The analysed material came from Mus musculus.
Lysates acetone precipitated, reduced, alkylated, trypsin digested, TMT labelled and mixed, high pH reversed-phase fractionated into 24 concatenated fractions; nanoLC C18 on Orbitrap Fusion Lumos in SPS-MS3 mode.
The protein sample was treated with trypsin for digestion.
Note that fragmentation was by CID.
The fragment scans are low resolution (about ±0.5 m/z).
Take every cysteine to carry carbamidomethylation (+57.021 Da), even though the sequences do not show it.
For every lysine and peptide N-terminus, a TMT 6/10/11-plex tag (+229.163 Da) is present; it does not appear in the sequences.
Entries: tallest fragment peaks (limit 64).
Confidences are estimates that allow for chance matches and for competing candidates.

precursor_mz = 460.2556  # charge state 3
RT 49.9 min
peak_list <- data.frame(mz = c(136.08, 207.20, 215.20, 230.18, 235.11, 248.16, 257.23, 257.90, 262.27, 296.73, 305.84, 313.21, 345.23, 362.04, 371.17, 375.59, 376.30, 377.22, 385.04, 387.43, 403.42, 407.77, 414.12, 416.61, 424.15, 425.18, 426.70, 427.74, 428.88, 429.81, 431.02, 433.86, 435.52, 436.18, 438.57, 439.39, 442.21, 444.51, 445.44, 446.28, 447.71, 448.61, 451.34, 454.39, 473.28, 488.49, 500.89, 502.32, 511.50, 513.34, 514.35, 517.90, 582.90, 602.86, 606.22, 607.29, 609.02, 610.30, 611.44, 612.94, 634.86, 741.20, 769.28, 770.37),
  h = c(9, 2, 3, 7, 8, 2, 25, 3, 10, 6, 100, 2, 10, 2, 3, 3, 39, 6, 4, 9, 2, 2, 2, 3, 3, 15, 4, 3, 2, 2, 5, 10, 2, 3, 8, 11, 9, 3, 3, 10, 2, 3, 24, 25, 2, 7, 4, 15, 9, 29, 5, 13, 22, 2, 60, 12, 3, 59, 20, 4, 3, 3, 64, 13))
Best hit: DNFYPHK (almost certain, 99%)
Modified residues: only the fixed ones
Elemental formula: C59[13C]8H97N13[15N]2O16
Calculated mass: 1377.7447 Da
Matched intensity: 70%
Cleavages seen: 5 of 6
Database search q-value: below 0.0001
Taxon: Mus musculus
Neutral mass: 1377.745 Da
Peak labels: 305.84 = y3++; 769.28 = b4+; 606.22 = b3+; 610.30 = y3+; 376.30 = y1+; 513.34 = y2+; 454.39 = p-H2O+++; 257.23 = y2++; 611.44 = y3+ iso1; 502.32 = b6++; 517.90 = y6++; 770.37 = b4+ iso1; 607.29 = b3+ iso1; 345.23 = b1+; 433.86 = b5++; 136.08 = imm Y; 387.43 = y4++; 442.21 = b2-NH3+; 377.22 = y1+ iso1; 514.35 = y2+ iso1